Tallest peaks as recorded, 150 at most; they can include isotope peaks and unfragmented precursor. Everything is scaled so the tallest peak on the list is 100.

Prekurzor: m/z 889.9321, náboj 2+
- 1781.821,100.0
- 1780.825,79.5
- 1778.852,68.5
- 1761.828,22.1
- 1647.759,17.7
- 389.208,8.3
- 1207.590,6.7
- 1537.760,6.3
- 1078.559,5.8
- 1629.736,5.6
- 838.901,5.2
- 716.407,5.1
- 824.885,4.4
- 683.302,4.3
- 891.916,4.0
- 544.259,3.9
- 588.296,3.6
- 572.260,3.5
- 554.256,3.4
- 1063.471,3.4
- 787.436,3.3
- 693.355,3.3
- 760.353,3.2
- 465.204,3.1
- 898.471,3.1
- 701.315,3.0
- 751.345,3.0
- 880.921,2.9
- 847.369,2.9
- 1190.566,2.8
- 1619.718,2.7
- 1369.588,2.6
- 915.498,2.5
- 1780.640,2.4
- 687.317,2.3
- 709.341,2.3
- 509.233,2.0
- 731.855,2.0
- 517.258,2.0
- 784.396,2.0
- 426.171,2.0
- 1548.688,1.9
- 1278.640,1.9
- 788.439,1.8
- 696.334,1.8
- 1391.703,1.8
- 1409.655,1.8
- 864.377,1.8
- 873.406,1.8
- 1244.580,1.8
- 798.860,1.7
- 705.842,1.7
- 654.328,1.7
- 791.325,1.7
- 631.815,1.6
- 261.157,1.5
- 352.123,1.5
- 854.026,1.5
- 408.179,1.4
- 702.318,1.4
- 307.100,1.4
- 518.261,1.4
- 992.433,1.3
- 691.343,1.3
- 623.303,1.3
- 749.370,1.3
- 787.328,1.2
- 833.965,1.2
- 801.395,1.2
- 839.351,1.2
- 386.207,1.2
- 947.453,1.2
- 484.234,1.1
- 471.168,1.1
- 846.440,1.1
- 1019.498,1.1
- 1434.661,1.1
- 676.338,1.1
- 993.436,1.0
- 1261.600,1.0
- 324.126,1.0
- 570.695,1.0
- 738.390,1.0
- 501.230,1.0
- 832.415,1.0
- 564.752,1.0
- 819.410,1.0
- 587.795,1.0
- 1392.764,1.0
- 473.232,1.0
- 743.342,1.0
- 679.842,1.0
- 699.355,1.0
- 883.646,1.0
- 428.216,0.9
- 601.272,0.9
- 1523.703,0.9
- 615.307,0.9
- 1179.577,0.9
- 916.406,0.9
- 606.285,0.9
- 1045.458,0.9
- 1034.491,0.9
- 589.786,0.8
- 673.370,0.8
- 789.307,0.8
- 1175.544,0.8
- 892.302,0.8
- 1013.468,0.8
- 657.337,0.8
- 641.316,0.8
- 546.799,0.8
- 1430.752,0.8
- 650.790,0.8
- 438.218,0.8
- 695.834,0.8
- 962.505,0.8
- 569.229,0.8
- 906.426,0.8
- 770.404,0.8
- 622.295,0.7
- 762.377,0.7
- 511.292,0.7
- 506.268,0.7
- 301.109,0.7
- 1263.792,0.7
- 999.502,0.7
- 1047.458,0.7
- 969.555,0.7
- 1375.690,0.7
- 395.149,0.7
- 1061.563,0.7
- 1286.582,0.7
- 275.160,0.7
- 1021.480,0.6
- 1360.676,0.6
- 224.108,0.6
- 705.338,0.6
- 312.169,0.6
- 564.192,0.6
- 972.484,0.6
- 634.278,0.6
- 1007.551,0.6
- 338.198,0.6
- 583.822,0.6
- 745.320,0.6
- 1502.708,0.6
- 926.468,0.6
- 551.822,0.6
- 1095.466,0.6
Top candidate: EGGGSLAEYQAKAQEQL
Reliability: high, 99%
Modifications: none
Formula: C75H119N21O29
Calculated monoisotopic mass: 1777.8483 Da
Mass error: +0.8 ppm
Cleavages seen: 13 of 16
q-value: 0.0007
Observed mass: 1777.850 Da
Cleavage: one end was not made by the enzyme
Annotated peaks:
mz,ion
301.109,b(4)
389.208,y(3)
501.230,b(6)
517.258,y(4)
518.261,y(4) iso1
554.256,b(7)-H2O
572.260,b(7)
588.296,y(5)
623.303,b(13)-NH3^2
631.815,b(13)^2
683.302,b(8)-H2O
687.317,b(14)-NH3^2
695.834,b(14)^2
699.355,y(6)-NH3
701.315,b(8)
702.318,b(8) iso1
716.407,y(6)
751.345,b(15)-H2O^2
760.353,b(15)^2
770.404,y(7)-NH3
787.436,y(7)
788.439,y(7) iso1
864.377,b(9)
880.921,p-H2O^2
898.471,y(8)-NH3
915.498,y(8)
992.433,b(10)
993.436,b(10) iso1
1045.458,b(11)-H2O
1063.471,b(11)
1078.559,y(9)
1190.566,y(10)-NH3
1207.590,y(10)
1244.580,b(13)-H2O
1261.600,y(11)-NH3
1278.640,y(11)
1391.703,y(12)
1502.708,b(15)-NH3
1629.736,b(16)-H2O
1647.759,b(16)
1778.852,p

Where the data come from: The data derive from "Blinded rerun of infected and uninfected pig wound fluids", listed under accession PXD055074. Derived from Sus scrofa domesticus. Conditions of this sample: material: wound fluid from dressing; time: 24 hours post infection (day 1); extract: endogenous peptides (30 kDa filtrate). Digestion was done with trypsin. Data were collected on timsTOF HT.